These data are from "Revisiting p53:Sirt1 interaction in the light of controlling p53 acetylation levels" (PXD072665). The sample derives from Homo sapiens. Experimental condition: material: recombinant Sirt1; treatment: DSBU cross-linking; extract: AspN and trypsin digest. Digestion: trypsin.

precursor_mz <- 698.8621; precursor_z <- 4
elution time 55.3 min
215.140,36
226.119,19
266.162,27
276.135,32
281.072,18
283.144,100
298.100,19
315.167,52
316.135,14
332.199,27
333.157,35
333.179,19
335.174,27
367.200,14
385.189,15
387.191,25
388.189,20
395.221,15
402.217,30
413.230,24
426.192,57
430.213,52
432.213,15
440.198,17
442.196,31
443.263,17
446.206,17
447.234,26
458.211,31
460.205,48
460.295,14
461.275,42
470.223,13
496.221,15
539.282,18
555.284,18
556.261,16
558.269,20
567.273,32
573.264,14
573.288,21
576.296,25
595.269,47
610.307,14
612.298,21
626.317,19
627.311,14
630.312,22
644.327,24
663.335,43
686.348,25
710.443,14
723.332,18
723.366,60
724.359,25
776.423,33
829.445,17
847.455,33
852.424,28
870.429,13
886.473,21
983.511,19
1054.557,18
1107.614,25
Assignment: EIYPGQFQPSLC(cam)HKFIALSDKEGK
Probability correct: 90%
Other candidates: n/a
Modified residues: carbamidomethylation on C12; Mass error: +6.8 ppm; Explained intensity: 57%; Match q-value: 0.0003; Neutral mass: 2791.419 Da; Order taken from the database: E1-K14, F15-I16, E22-K24
Annotated peaks: 215.140 [a2], 283.144 [internal PGQ], 315.167 [y3-H2O], 332.199 [internal FIA], 333.157 [internal GQF], 333.179 [y3], 387.191 [internal ALSD], 388.189 [b3-H2O], 413.230 [internal HKF], 426.192 [internal C(cam)HK], 430.213 [internal PGQF], 443.263 [y4-H2O], 446.206 [internal YPGQ], 458.211 [internal PSLC(cam)], 460.205 [internal SDKE], 460.295 [internal KFIA], 461.275 [y4], 539.282 [internal LC(cam)HK], 558.269 [internal PGQFQ], 573.264 [internal C(cam)HKF], 576.296 [y5], 595.269 [internal PSLC(cam)H], 663.335 [y6], 723.366 [internal PSLC(cam)HK], 776.423 [y7], 829.445 [y8-H2O], 847.455 [y8], 1107.614 [y10]